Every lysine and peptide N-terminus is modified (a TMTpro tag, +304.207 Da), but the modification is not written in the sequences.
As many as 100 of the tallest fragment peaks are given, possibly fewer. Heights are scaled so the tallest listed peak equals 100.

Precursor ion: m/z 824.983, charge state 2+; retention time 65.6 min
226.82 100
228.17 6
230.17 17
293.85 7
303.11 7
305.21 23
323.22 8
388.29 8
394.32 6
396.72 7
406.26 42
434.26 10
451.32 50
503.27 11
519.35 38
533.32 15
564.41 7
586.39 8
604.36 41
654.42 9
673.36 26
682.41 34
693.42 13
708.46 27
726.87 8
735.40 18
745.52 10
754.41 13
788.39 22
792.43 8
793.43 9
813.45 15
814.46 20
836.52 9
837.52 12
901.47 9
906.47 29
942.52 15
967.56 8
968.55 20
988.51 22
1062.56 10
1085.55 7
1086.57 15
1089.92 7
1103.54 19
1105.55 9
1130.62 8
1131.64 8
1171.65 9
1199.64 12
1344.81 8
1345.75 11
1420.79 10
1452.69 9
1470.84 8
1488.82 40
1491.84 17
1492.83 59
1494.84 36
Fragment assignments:
m/z 305.21: tag ion
m/z 406.26: b1
m/z 451.32: y1
m/z 519.35: b2
m/z 564.41: y2
m/z 654.42: a3
m/z 682.41: b3
m/z 708.46: y4
m/z 813.45: b4
m/z 836.52: y5
m/z 967.56: y6
m/z 1085.55: b7
m/z 1130.62: y7
Ranked matches:
1. TLYMQGSLK [near certain]
Modifications: only the fixed ones | Molecular formula: C62[13C]14H127N13[15N]4O20S | Calculated mass: 1647.9515 Da | Cleavages seen: 7 of 8 | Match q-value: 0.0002 | Precursor neutral mass: 1647.951 Da

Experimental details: Protease: trypsin. Instrument: Orbitrap Fusion Lumos.